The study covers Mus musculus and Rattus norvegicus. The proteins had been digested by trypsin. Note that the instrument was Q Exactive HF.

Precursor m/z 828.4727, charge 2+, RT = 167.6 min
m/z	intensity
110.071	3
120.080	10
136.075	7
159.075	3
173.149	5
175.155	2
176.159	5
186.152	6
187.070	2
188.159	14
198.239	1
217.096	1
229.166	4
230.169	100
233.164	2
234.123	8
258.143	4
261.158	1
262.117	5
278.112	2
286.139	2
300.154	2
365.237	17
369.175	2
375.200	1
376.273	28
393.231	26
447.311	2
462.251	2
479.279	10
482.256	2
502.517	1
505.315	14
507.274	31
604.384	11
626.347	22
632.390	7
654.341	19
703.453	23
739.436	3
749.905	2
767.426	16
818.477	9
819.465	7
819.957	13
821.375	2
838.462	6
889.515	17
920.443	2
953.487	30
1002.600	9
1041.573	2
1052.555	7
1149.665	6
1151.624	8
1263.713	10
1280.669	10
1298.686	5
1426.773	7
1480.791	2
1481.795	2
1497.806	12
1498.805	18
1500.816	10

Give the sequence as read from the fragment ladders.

Precursor m/z = 828.4727, charge = 2+, neutral mass = 1654.931 Da.

y ladder, starting at 19.018 for water plus a proton, read from the C-terminus:
y1 376.273: +357.255 = K(+229.16)
y2 505.315: +129.042 = E
y3 604.384: +99.069 = V
y4 703.453: +99.069 = V
y5 818.477: +115.024 = D
y6 889.515: +71.038 = A
y7 1002.600: +113.085 = L/I
y8 1149.665: +147.065 = F
y9 1263.713: +114.048 = N
Last y -> MH+ (whole peptide): 392.23 = Y with the terminal +229.16

We read the b series from the N-terminus, starting from a proton (1.007):
b1 393.231: +392.224 = Y with the terminal +229.16
b2 507.274: +114.043 = N
b3 654.341: +147.067 = F
b4 767.426: +113.085 = L/I
b5 838.462: +71.036 = A
b6 953.487: +115.025 = D
b7 1052.555: +99.068 = V
b8 1151.624: +99.069 = V
b9 1280.669: +129.045 = E
Last b ion to MH+ minus water: 357.26 = K(+229.16)

The match is [TMT6plex]-YNFIADVVEK[TMT6plex] (calculated mass 1654.934 Da). The ladders do not distinguish L from I.

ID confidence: 0.99
Interpreted peaks: 120.080 Imm-F | 136.075 Imm-Y | 159.075 internal-AD-CO | 187.070 internal-AD | 230.169 whole tag | 233.164 internal-FI-CO | 234.123 internal-NF-CO | 261.158 internal-FI | 262.117 internal-NF | 286.139 internal-ADV | 300.154 internal-IAD | 365.237 a1+ | 375.200 internal-NFI | 376.273 y1+ | 393.231 b1+ | 479.279 a2+ | 505.315 y2+ | 507.274 b2+ | 604.384 y3+ | 626.347 a3+ | 654.341 b3+ | 703.453 y4+ | 767.426 b4+ | 818.477 y5+ | 819.465 p-H2O++ | 819.957 p-NH3++ | 838.462 b5+ | 889.515 y6+ | 953.487 b6+ | 1002.600 y7+ | 1052.555 b7+ | 1149.665 y8+ | 1151.624 b8+ | 1263.713 y9+ | 1280.669 b9+